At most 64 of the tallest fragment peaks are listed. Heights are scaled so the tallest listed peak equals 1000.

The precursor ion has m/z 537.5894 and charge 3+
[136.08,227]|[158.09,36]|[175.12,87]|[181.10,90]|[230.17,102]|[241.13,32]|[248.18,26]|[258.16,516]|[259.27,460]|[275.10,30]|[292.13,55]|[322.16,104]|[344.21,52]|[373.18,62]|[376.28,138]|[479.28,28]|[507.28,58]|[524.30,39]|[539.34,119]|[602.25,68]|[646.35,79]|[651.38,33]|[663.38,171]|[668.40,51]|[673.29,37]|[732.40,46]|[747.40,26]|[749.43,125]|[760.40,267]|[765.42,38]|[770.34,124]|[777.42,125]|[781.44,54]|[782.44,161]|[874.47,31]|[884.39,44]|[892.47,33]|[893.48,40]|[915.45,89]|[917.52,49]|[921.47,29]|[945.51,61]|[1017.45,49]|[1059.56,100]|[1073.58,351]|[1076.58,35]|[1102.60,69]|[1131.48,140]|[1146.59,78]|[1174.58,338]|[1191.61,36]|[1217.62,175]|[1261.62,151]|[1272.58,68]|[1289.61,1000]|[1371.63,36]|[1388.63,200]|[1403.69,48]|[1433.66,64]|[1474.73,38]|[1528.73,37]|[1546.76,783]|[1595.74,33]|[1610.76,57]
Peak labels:
- y1 +R, 175.12
- y2 +M(+15.99), 322.16
- b1 +(+229.16)-N, 344.21
- b2 +Y, 507.28
- b3 +R, 663.38
- b4 +N, 777.42
- b5 +P, 874.47
- b6 +A, 945.51
- b7 +N, 1059.56
- b8 +D, 1174.58
- b9 +D, 1289.61
- y1-NH3, 158.09
- y2-CH4SO, 258.16
- y3-CH4SO, 373.18
- y5-CH4SO, 602.25
- y6-CH4SO, 673.29
- y7-CH4SO, 770.34
- y8-CH4SO, 884.39
- b3-NH3, 646.35
- b4-NH3, 760.40
- b9-NH3, 1272.58
- a2, 479.28
- a4, 749.43
- a6, 917.52
- a8, 1146.59
- a9, 1261.62
- prec, 1610.76
- imm. Y, 136.08
- tag ion, 230.17
Candidate: (+229.16)-NYRNPANDDM(+15.99)R
Probability: 99%
Competing matches: -
Formula: C62[13C]4H104N21[15N]O23S; Theoretical neutral mass: 1609.7470 Da; Error: -0.4 ppm; Bonds covered: 10 of 10; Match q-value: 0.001; Protein's organism: Bacillus subtilis; Neutral mass: 1609.746 Da; Termini: one end was not made by the enzyme; Stretches of unproven order: none

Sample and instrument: Material from Bacillus subtilis PY79 was analysed. Experimental condition: strain: PY79; material: mature spores; extract: high pH reversed-phase peptide fraction; fraction: 2. Protease: trypsin. Data were collected on Orbitrap Fusion.